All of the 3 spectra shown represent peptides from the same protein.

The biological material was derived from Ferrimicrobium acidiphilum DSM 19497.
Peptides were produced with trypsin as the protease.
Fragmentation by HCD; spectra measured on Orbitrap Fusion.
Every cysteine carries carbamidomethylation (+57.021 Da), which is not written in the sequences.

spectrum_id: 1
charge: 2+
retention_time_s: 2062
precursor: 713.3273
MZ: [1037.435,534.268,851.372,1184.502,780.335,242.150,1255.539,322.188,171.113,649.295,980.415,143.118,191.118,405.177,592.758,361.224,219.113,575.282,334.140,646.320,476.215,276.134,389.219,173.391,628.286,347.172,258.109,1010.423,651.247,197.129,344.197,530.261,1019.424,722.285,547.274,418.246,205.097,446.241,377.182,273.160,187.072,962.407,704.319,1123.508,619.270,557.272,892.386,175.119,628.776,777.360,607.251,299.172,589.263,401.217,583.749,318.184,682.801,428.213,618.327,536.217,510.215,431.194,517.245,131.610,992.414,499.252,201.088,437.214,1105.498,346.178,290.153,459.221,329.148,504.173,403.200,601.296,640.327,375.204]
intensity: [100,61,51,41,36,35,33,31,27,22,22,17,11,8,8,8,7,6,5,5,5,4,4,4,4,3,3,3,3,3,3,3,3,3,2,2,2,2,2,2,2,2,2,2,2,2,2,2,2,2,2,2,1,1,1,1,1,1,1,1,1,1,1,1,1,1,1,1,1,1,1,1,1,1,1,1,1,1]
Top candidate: AVAFGEAMDPDFR, probability 0.99
Annotation:
- 175.119: y1
- 322.188: y2
- 437.214: y3
- 534.268: y4
- 649.295: y5
- 780.335: y6
- 851.372: y7
- 980.415: y8
- 1037.435: y9
- 1184.502: y10
- 592.758: y10^2+
- 1255.539: y11
- 171.113: b2
- 242.150: b3
- 389.219: b4
- 446.241: b5
- 575.282: b6
- 646.320: b7
- 777.360: b8
- 892.386: b9
- 517.245: y4-NH3
- 962.407: y8-H2O
- 1019.424: y9-H2O
- 510.215: y9-H2O^2+
- 583.749: y10-H2O^2+
- 619.270: y11-H2O^2+
- 557.272: b6-H2O
- 143.118: a2
- 361.224: a4
- 418.246: a5
- 618.327: a7
- 704.319: precursor-H2O^2+
- 187.072: int GE
- 191.118: int AF-CO
- 201.088: int EA
- 205.097: int FG
- 219.113: int AF
- 258.109: int GEA
- 276.134: int AFG
- 318.184: int VAF
- 334.140: int FGE
- 375.204: int VAFG
- 405.177: int AFGE

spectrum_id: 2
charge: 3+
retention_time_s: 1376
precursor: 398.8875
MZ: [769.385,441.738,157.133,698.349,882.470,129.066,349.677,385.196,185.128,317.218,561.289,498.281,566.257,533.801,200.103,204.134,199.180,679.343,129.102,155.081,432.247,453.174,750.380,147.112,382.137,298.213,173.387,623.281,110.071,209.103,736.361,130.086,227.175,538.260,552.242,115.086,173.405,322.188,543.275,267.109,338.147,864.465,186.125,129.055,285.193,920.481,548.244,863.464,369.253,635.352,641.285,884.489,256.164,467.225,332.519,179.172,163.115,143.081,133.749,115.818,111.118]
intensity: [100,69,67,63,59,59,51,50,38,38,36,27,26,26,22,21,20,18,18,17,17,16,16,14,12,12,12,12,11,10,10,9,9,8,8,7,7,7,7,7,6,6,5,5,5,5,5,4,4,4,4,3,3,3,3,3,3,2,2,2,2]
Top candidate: GAAIIAHEDLGK, probability 0.99
Annotation:
- 147.112: y1
- 204.134: y2
- 317.218: y3
- 432.247: y4
- 561.289: y5
- 698.349: y6
- 349.677: y6^2+
- 769.385: y7
- 385.196: y7^2+
- 882.470: y8
- 441.738: y8^2+
- 498.281: y9^2+
- 533.801: y10^2+
- 129.066: b2
- 200.103: b3
- 129.102: y1-H2O
- 130.086: y1-NH3
- 186.125: y2-H2O
- 543.275: y5-H2O
- 864.465: y8-H2O
- 115.086: int AA-CO
- 143.081: int AA
- 157.133: int AI-CO
- 185.128: int AI
- 199.180: int II-CO
- 209.103: int AH
- 227.175: int II
- 256.164: int AAI
- 267.109: int HE
- 298.213: int AII
- 322.188: int IAH
- 338.147: int AHE
- 369.253: int AAII
- 382.137: int HED
- 453.174: int AHED
- 110.071: immonium H

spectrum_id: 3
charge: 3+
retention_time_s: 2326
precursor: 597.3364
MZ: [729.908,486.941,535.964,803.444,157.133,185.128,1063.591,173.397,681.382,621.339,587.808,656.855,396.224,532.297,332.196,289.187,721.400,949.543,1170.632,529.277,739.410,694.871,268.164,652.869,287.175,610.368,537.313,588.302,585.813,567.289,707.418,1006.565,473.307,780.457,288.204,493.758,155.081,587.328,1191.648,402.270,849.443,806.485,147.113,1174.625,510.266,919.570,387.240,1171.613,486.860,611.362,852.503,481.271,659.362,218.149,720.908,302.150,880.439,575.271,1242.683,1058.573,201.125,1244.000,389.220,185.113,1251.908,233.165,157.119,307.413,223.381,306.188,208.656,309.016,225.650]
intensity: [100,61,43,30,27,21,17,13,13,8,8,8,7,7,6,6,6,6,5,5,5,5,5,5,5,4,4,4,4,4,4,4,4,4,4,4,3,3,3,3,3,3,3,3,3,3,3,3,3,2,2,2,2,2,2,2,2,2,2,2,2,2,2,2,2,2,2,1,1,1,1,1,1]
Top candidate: AIFPGLQGGPLEHAIAAK, probability 0.99
Annotation:
- 147.113: y1
- 218.149: y2
- 289.187: y3
- 402.270: y4
- 473.307: y5
- 610.368: y6
- 739.410: y7
- 852.503: y8
- 949.543: y9
- 1006.565: y10
- 1063.591: y11
- 532.297: y11^2+
- 1191.648: y12
- 652.869: y13^2+
- 681.382: y14^2+
- 729.908: y15^2+
- 486.941: y15^3+
- 803.444: y16^2+
- 535.964: y16^3+
- 185.128: b2
- 332.196: b3
- 694.871: b14^2+
- 201.125: y2-NH3
- 721.400: y7-H2O
- 1174.625: y12-NH3
- 587.328: y12-H2O^2+
- 587.808: y12-NH3^2+
- 720.908: y15-H2O^2+
- 157.133: a2
- 155.081: int PG
- 268.164: int PGL
- 302.150: int FPG
- 396.224: int PGLQ
- 510.266: int PGLQGG

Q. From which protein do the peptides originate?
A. Serine hydroxymethyltransferase (glyA, A0A0D8FYN4).

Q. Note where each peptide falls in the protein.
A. GAAIIAHEDLGK (245-256), AIFPGLQGGPLEHAIAAK (261-278), AVAFGEAMDPDFR (279-291).

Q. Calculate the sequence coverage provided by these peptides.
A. Coverage: 43 of 426 residues, 10%.